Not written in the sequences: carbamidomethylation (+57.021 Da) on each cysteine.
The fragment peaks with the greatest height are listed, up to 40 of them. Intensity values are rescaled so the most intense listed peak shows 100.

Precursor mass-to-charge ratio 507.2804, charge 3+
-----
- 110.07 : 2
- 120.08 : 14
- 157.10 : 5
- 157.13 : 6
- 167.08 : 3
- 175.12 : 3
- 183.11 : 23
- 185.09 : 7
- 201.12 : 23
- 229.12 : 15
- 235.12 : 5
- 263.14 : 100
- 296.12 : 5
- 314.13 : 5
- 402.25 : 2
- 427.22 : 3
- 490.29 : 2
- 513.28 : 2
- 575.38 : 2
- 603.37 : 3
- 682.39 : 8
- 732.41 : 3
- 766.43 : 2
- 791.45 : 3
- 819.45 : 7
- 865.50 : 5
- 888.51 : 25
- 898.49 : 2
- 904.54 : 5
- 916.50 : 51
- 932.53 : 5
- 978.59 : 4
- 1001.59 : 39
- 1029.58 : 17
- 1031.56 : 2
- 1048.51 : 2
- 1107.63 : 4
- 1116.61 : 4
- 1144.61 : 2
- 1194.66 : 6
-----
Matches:
1. LDPSEIVRPHIPF [99%]
Mass error: -0.1 ppm
Interpreted peaks: 263.14 y2; 513.28 y4; 766.43 y6; 865.50 y7; 978.59 y8; 1107.63 y9; 1194.66 y10; 229.12 b2; 1144.61 b10; 201.12 a2; 1116.61 a10; 157.10 int PS-28; 167.08 int PS-18; 185.09 int PS; 235.12 int PH; 296.12 int PSE-18; 314.13 int PSE; 427.22 int PSEI; 490.29 int VRPH; 682.39 int PSEIVR; 110.07 imm H; 120.08 imm F

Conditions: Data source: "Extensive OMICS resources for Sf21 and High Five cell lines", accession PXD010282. The study covers Spodoptera frugiperda and Trichoplusia ni. Cleaved with trypsin. Fragment m/z values are singly charged equivalents where a charge could be assigned, and as recorded otherwise.